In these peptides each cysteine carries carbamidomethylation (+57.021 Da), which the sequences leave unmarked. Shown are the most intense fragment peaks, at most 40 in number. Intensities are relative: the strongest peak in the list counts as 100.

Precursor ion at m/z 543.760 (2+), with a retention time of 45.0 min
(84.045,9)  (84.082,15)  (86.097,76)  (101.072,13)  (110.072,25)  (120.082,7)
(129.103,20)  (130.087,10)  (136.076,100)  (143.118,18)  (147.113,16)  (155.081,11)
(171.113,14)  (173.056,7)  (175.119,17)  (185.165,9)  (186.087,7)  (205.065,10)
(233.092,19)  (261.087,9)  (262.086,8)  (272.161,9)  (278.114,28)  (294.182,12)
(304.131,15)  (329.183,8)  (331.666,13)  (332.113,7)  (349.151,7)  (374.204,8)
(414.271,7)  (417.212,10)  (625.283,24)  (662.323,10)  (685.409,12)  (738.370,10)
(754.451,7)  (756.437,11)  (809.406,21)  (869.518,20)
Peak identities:
84.045: Imm-E-H2O
84.082: Imm-K-NH3
86.097: Imm-L/I
120.082: Imm-F
129.103: y1-H2O
130.087: y1-NH3
136.076: Imm-Y
147.113: y1
186.087: int NA
261.087: b2-NH3
272.161: int ALS
278.114: b2
294.182: y2
349.151: b3
625.283: y5
738.370: y6
809.406: y7
Best hit: YNALSDEFK (prob. 0.99)
Mods: none
Chemical formula: C49H71N11O17
Calculated monoisotopic mass: 1085.5029 Da
Share of listed intensity explained: 58%
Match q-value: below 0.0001
Protein match: TRAP dicarboxylate transporter-DctP subunit (Pden_3209, A1B6Z6)
Position in protein: 247-255
Observed mass: 1085.505 Da
Residues whose order the peaks leave open: Y1-N2, S5-E7

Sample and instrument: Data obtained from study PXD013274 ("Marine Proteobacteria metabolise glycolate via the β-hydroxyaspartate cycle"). Sampled organism(s): Paracoccus denitrificans PD1222. Sample conditions: strain: PD1222; material: cells; time: mid-exponential phase; extract: SDS lysate, tryptic peptides (SP3). Digestion enzyme: trypsin. Instrument = Q Exactive.